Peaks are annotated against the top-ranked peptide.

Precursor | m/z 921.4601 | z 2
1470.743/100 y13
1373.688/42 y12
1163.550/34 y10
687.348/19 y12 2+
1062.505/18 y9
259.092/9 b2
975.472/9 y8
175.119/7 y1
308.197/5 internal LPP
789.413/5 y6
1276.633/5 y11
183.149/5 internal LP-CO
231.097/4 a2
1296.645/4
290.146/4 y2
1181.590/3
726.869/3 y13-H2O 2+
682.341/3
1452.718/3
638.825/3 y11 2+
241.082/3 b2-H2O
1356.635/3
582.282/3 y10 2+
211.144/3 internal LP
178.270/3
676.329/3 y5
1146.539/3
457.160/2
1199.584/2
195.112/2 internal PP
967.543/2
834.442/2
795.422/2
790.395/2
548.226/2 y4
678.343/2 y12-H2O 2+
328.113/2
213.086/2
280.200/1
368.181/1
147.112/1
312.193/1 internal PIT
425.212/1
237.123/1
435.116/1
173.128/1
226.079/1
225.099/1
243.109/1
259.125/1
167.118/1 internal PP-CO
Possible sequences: {"EELPPITSGELKEEDR": "99%"}
PTMs: none
Formula: C78H128N20O31
Calculated monoisotopic mass: 1840.9054 Da
Intensity explained: 85%
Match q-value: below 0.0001
Protein match: Radial spoke head protein 9 homolog (g.28612, A0A1B6FI50)
Measured neutral mass: 1840.906 Da

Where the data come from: Proteins were proteolysed with trypsin. For these measurements the instrument was Orbitrap Fusion Lumos.